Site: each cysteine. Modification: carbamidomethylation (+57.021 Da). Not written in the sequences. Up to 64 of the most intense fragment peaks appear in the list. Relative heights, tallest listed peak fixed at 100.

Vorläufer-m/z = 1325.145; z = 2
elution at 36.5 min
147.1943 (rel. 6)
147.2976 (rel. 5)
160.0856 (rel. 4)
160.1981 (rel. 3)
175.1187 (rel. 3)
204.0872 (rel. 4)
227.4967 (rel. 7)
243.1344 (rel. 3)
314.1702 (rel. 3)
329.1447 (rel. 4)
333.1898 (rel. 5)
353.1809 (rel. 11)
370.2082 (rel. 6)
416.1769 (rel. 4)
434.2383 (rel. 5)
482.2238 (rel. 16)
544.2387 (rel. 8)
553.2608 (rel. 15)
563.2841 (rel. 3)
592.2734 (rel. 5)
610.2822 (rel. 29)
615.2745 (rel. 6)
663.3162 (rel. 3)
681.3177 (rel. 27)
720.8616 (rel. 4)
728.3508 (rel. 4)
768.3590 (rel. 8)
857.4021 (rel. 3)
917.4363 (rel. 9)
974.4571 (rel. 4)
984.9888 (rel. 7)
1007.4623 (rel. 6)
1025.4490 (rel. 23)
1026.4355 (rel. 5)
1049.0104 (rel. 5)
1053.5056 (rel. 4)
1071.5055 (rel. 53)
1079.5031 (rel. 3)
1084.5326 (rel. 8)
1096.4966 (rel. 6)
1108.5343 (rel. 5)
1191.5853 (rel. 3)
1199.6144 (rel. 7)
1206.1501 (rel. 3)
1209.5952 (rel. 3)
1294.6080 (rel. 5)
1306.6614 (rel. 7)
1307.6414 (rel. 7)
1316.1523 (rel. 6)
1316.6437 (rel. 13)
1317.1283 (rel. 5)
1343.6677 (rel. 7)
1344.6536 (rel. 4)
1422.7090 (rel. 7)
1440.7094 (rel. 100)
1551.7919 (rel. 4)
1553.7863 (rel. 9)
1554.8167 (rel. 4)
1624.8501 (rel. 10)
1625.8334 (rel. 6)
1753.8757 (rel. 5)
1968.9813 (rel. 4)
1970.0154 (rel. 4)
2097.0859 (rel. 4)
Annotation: 243.1344 LE internal, 314.1702 LEA internal, 329.1447 QEA internal, 333.1898 y2, 353.1809 b3, 370.2082 PGSK internal, 416.1769 ASQE internal, 434.2383 y3, 482.2238 b4, 553.2608 b5, 563.2841 y4, 592.2734 b6-H2O, 610.2822 b6, 663.3162 b7-H2O, 681.3177 b7, 720.8616 y14²⁺, 768.3590 b8, 917.4363 y8, 974.4571 y9, 984.9888 y19²⁺, 1007.4623 b10-H2O, 1025.4490 b10, 1049.0104 y21²⁺, 1053.5056 y10-H2O, 1071.5055 y10, 1084.5326 y22²⁺, 1096.4966 b11, 1108.5343 b23²⁺, 1191.5853 b12-H2O, 1199.6144 y11, 1209.5952 b12, 1316.1523 p-H2O²⁺, 1316.6437 p-NH3²⁺, 1343.6677 y13, 1422.7090 y14-H2O, 1440.7094 y14, 1553.7863 y15, 1624.8501 y16, 1753.8757 y17, 1968.9813 y19
Sequences that fit:
* [-17.0265]-QQLEAGASQEALPGSKPGPGAEETWK (99%)
Mods: cyclisation to pyroglutamate on the N-terminus
Bonds covered: 18 of 25
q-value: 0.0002
Source protein: Periplakin (PPL, F1N2K8)
Residues whose order the peaks leave open: Q1-L3, G14-S15, P19-E22, W25-K26

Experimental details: Species of origin: Bos taurus. The sample: strain: Holstein; material: rumen epithelium. The sample was digested using trypsin. The peptide ions were fragmented by HCD; the mass spectrometer was Q Exactive HF.